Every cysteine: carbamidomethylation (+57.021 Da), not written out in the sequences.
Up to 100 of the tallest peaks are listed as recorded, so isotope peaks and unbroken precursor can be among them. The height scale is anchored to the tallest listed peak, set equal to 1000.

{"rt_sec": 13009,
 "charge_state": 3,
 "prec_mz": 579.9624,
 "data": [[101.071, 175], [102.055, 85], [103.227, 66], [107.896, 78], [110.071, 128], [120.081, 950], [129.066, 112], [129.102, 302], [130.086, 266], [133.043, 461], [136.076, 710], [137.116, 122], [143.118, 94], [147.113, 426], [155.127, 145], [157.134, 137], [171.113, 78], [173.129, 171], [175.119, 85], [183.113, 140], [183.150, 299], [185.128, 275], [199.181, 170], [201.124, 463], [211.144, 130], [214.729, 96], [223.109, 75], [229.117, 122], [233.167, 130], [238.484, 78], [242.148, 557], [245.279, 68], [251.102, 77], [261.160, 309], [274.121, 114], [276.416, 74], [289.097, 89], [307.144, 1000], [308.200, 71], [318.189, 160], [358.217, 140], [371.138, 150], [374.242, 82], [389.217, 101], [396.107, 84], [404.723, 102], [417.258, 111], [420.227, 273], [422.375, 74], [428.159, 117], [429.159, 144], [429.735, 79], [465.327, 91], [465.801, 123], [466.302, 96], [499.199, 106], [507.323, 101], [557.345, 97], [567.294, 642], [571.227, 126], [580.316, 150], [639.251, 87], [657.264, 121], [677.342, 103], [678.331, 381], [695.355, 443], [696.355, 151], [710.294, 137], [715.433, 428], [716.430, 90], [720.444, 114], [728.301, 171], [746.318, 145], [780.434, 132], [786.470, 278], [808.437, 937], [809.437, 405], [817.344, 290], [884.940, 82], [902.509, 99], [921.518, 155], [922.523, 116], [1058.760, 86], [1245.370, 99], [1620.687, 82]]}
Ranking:
  EVCGAGTAAILQFLCK (firm, 99%)
Modified residues: only the fixed ones
Elemental formula: C75H124N20O23S2
Precursor mass error: +3.7 ppm
Assignments: 101.07 [immonium Q] | 102.06 [a1] | 120.08 [immonium F] | 129.07 [int(GA)] | 129.10 [y1-H2O] | 130.09 [y1-NH3] | 133.04 [immonium C(cam)] | 147.11 [y1] | 157.13 [int(AI-CO)] | 185.13 [int(AI)] | 201.12 [a2] | 229.12 [b2] | 233.17 [int(FL-CO)] | 242.15 [int(LQ)] | 261.16 [int(FL)] | 274.12 [int(LC)] | 289.10 [int(CGA)] | 307.14 [y2] | 371.14 [b3-H2O] | 389.22 [int(LQF)] | 404.72 [y6 2+] | 420.23 [y3] | 428.16 [b4-H2O] | 499.20 [b5-H2O] | 567.29 [y4] | 657.26 [b7-H2O] | 678.33 [y5-NH3] | 695.36 [y5] | 696.36 [y5 iso1] | 728.30 [b8-H2O] | 746.32 [b8] | 808.44 [y6] | 809.44 [y6 iso1] | 817.34 [b9] | 921.52 [y7] | 922.52 [y7 iso1]

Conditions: Sample from Homo sapiens. Conditions of this sample: material: formalin-fixed paraffin-embedded tumor tissue; clinical group: diffuse large B-cell lymphoma; mixed: patient tumor and super-SILAC cell line standard; extract: tryptic peptides, strong anion exchange fractionation. Peptides were produced with trypsin as the protease. Fragment ions were generated by HCD.